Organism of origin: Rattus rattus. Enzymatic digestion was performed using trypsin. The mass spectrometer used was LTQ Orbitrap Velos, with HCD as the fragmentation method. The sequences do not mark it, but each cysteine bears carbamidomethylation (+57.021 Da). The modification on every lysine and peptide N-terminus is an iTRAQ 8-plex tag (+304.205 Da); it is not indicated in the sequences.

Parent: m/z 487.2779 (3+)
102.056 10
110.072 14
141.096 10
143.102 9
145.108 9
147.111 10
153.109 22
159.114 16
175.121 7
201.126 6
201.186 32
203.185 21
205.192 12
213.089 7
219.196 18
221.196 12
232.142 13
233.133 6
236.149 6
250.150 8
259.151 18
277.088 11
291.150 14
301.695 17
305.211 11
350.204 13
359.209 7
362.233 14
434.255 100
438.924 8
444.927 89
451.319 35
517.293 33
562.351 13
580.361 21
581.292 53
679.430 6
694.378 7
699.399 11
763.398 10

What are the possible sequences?
EM[Oxidation]LSVEK
Conf.: very strong, 99%

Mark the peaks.
102.056 = E immonium | 305.211 = tag ion | 434.255 = b1 | 451.319 = y1 | 517.293 = b2-CH4SO | 562.351 = y2-H2O | 580.361 = y2 | 581.292 = b2 | 679.430 = y3 | 694.378 = b3 | 763.398 = b4-H2O